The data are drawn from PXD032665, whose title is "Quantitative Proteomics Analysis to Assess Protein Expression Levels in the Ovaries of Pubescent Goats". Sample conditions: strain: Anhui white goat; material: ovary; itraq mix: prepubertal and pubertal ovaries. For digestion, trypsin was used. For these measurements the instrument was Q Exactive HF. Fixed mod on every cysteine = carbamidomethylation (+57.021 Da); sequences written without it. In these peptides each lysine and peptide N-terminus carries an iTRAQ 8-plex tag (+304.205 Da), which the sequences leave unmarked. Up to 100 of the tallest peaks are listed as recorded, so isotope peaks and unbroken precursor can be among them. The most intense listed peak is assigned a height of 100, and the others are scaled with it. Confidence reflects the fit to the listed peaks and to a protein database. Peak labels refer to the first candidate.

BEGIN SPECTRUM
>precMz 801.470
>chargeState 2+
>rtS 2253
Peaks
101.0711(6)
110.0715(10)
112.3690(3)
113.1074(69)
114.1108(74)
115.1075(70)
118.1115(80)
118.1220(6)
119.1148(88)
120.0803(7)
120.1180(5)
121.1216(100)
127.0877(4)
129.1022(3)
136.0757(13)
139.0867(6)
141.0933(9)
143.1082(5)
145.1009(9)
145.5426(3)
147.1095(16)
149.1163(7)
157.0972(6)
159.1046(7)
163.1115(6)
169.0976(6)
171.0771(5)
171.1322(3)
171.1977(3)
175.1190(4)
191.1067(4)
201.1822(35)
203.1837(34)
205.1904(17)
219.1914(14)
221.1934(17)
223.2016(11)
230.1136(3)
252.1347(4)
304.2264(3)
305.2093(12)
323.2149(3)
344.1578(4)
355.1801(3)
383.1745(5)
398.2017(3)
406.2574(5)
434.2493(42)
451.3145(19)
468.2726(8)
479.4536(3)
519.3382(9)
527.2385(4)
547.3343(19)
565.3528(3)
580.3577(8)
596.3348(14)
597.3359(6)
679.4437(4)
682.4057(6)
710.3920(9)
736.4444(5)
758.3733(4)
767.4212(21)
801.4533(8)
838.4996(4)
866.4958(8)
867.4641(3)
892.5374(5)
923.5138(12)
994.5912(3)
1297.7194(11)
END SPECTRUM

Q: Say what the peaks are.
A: 451.3145 is y1 +K, 580.3577 is y2 +E, 736.4444 is y4 +GV, 892.5374 is y6 +GV, 434.2493 is b1 +E, 547.3343 is b2 +L, 710.3920 is b3 +Y, 767.4212 is b4 +G, 866.4958 is b5 +V, 923.5138 is b6 +G, 406.2574 is a1, 519.3382 is a2, 682.4057 is a3, 136.0757 is imm(Y), 305.2093 is tag ion, 113.1074 is reporter ion, 114.1108 is reporter ion, 115.1075 is reporter ion, 118.1115 is reporter ion, 118.1220 is reporter ion, 119.1148 is reporter ion, 120.1180 is reporter ion, 121.1216 is reporter ion

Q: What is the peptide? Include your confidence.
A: {"ELYGVGVEK": 0.99}

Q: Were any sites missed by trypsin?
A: Count: 0.